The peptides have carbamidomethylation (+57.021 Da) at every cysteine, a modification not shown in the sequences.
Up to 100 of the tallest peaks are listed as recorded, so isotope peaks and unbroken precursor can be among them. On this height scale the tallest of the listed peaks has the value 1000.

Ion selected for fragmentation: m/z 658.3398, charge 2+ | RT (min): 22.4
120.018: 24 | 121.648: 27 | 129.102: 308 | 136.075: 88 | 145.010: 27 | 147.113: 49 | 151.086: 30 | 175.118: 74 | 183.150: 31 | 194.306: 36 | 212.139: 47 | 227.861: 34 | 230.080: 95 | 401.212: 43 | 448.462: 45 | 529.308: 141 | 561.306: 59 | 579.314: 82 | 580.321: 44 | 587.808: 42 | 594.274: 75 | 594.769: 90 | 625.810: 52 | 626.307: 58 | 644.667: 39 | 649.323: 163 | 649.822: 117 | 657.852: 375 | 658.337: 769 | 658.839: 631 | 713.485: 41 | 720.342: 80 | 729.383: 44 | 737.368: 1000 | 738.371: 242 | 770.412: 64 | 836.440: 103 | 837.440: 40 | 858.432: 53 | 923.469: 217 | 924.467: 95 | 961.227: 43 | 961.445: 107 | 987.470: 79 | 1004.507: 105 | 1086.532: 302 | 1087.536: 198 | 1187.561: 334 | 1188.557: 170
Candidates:
* KTYSVPAHQER | 99%
PTMs: none
Chemical formula: C57H90N18O18
Precursor mass error: -2.3 ppm
Intensity explained: 58%
Cleavages seen: 5 of 10
Interpreted peaks: 136.08 (imm Y), 175.12 (y1), 212.14 (b2-H2O), 561.31 (b5-H2O), 579.31 (b5), 580.32 (b5 iso1), 658.34 (parent^2), 658.84 (parent^2 iso1), 720.34 (y6-NH3), 737.37 (y6), 738.37 (y6 iso1), 836.44 (y7), 837.44 (y7 iso1), 923.47 (y8), 924.47 (y8 iso1), 1086.53 (y9), 1087.54 (y9 iso1)

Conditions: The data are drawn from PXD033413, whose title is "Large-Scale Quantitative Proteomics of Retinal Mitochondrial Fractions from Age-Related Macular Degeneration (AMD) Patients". The specimen is from Homo sapiens. Sample conditions: material: retinal pigment epithelium, organelle-enriched fraction; clinical group: early AMD (Minnesota Grading System stage 2). Proteolytic enzyme: trypsin. The mass spectrometer used for acquisition was Orbitrap Fusion Lumos.